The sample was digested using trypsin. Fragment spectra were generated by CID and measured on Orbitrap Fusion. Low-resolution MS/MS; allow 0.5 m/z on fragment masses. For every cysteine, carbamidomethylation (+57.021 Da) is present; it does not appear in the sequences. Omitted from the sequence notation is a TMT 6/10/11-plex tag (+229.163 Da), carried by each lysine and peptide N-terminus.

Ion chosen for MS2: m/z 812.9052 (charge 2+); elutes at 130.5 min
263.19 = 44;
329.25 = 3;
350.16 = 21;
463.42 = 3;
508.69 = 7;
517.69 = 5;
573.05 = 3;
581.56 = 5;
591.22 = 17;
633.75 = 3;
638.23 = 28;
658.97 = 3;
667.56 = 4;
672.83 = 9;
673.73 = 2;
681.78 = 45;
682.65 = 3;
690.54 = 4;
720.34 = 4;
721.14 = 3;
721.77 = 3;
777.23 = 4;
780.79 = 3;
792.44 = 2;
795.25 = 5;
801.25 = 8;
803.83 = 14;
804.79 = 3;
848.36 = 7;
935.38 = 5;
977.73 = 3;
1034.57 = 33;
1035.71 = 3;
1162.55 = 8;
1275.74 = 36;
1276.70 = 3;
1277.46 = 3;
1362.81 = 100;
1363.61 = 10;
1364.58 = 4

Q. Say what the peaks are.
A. 263.19 (y2), 350.16 (y3), 463.42 (y4), 591.22 (y5), 690.54 (y6), 720.34 (b4), 777.23 (y7), 803.83 (p-H2O^2+), 848.36 (b5), 935.38 (b6), 1034.57 (b7), 1035.71 (b7 isotope), 1162.55 (b8), 1275.74 (b9), 1276.70 (b9 isotope), 1362.81 (b10)

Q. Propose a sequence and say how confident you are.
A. GCCLQSVQLSPF [99%]

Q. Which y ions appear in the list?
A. y2, y3, y4, y5, y6 and y7.

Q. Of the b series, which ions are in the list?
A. b4, b5, b6, b7, b8, b9 and b10.